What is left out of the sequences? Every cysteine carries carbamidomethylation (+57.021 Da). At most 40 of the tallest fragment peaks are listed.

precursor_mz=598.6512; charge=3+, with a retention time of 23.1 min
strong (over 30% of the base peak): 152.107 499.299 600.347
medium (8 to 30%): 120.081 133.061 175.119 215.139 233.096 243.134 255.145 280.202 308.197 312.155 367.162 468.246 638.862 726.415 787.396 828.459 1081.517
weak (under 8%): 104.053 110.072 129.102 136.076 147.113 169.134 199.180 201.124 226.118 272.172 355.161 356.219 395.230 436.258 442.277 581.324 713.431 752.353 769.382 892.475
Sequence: IPQESGGTK[Crotonyl]DITGGLPR (0.99)
Chemical formula: C77H128N22O27 | Mass error: -0.1 ppm | Share of listed intensity explained: 32% | Bonds covered: 8 of 16 | Species: Escherichia coli
Marked peaks: 175.119 -> y1 | 255.145 -> y2-NH3 | 272.172 -> y2 | 355.161 -> int. PQE | 442.277 -> y4 | 468.246 -> b4 | 499.299 -> y5 | 600.347 -> y6 | 713.431 -> y7 | 752.353 -> b8-H2O | 828.459 -> y8 | 1081.517 -> b10

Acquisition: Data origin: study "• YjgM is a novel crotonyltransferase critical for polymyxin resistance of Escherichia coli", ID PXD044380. Sample from Escherichia coli. Experimental condition: material: whole-cell protein; genotype: wild type; extract: crotonyl-lysine peptide enrichment. The proteins had been digested by trypsin. MS/MS on Q Exactive, fragmentation by HCD.